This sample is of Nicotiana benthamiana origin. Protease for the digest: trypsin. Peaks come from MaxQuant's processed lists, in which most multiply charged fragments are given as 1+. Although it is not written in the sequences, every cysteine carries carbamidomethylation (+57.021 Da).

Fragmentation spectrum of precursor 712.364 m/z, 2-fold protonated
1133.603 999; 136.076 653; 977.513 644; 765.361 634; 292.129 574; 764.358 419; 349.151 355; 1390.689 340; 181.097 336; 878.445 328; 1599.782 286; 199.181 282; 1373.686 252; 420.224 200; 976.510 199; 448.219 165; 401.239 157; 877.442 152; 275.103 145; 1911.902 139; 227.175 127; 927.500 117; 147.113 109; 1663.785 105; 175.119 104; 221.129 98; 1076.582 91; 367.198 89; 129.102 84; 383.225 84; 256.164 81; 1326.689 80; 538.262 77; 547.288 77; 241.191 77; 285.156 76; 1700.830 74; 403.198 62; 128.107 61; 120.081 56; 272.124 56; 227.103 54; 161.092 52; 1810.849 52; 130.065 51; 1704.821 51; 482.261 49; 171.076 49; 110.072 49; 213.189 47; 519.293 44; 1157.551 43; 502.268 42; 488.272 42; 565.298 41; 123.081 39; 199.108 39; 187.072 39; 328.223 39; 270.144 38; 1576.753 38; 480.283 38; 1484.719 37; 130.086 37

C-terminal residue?
R, that is, arginine.

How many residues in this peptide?
12 residues long.

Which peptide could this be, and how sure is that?
YQGVVIPEAYER
Match confidence: confident

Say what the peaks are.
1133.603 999 [?]; 136.076 653 [immonium Y]; 977.513 644 [?]; 765.361 634 [?]; 292.129 574 [b(2)+]; 764.358 419 [y(6)+]; 349.151 355 [b(3)+]; 1390.689 340 [?]; 181.097 336 [?]; 878.445 328 [?]; 1599.782 286 [?]; 199.181 282 [?]; 1373.686 252 [?]; 420.224 200 [a(4)+]; 976.510 199 [y(8)+]; 448.219 165 [b(4)+]; 401.239 157 [?]; 877.442 152 [y(7)+]; 275.103 145 [b(2)-NH3+]; 1911.902 139 [?]; 227.175 127 [?]; 927.500 117 [?]; 147.113 109 [?]; 1663.785 105 [?]; 175.119 104 [y(1)+]; 221.129 98 [?]; 1076.582 91 [?]; 367.198 89 [?]; 129.102 84 [?]; 383.225 84 [?]; 256.164 81 [internal GVV]; 1326.689 80 [?]; 538.262 77 [y(4)+]; 547.288 77 [b(5)+]; 241.191 77 [?]; 285.156 76 [internal QGV]; 1700.830 74 [?]; 403.198 62 [?]; 128.107 61 [?]; 120.081 56 [?]; 272.124 56 [?]; 227.103 54 [?]; 161.092 52 [?]; 1810.849 52 [?]; 130.065 51 [?]; 1704.821 51 [?]; 482.261 49 [?]; 171.076 49 [?]; 110.072 49 [?]; 213.189 47 [?]; 519.293 44 [a(5)+]; 1157.551 43 [?]; 502.268 42 [?]; 488.272 42 [?]; 565.298 41 [?]; 123.081 39 [?]; 199.108 39 [?]; 187.072 39 [?]; 328.223 39 [?]; 270.144 38 [?]; 1576.753 38 [?]; 480.283 38 [?]; 1484.719 37 [?]; 130.086 37 [?]

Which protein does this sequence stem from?
Glucose-6-phosphate 1-dehydrogenase (LOC104224772, A0A1U7W820, Nicotiana sylvestris), residues 424 to 435 (other genes whose proteins hold it: 3).

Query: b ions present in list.
b2, b3, b4 and b5.